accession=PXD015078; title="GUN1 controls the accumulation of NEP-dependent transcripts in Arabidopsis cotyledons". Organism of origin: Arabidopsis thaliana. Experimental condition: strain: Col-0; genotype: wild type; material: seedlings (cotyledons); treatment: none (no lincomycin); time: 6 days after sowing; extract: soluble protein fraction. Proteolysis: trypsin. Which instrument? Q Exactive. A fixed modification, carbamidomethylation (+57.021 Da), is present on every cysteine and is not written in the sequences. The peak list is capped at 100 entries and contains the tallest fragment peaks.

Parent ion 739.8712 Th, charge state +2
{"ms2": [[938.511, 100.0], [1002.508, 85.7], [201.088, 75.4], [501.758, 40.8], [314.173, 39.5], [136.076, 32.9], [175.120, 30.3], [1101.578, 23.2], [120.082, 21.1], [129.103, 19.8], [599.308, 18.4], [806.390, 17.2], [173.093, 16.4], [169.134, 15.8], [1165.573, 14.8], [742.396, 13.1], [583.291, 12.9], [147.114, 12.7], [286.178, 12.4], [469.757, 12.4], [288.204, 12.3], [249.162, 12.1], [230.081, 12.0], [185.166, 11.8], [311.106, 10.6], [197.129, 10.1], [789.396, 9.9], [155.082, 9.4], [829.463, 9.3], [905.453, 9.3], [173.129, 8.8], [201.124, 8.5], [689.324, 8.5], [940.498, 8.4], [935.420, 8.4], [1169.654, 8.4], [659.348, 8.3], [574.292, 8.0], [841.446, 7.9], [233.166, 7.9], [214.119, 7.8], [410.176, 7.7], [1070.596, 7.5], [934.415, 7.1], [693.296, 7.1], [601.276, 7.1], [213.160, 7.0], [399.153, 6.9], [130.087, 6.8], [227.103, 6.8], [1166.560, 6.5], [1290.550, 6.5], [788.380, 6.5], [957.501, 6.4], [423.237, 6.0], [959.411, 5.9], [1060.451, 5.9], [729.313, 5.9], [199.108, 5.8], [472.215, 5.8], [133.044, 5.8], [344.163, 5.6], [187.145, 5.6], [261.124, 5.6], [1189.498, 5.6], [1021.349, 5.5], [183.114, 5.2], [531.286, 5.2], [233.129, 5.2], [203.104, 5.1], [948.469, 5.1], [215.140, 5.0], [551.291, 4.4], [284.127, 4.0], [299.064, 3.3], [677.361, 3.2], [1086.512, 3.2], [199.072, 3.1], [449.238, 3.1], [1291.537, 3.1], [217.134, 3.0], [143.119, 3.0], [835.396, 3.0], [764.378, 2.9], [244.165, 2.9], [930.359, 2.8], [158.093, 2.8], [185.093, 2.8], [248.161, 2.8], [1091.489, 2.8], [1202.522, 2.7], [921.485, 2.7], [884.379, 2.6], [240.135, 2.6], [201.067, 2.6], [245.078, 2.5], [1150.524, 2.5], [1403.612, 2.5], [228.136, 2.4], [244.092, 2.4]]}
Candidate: AEIYPVM(+15.99)QNEIR
Reliability: firm
Competing matches: none in contention
PTMs: oxidation on M7; Molecular formula: C64H103N17O21S; Theoretical neutral mass: 1477.7235 Da; Precursor mass error: +2.9 ppm; Explained intensity: 53%; Bond coverage: 9 of 11; Neutral mass: 1477.728 Da; Specificity: one end was not made by the enzyme
Labelled peaks: imm. Y = 136.08 | y1-NH3 = 158.09 | a2 = 173.09 | y1 = 175.12 | b2 = 201.09 | a3 = 286.18 | y2 = 288.20 | b3 = 314.17 | int PVM(+15.99) = 344.16 | y8-CH4SO(2+) = 469.76 | y8(2+) = 501.76 | y4 = 531.29 | y9-CH4SO(2+) = 551.29 | b5 = 574.29 | y9(2+) = 583.29 | y5 = 659.35 | y6-H2O = 788.38 | y6 = 806.39 | y7 = 905.45 | y8-CH4SO = 938.51 | y8 = 1002.51 | y9-CH4SO = 1101.58 | y9 = 1165.57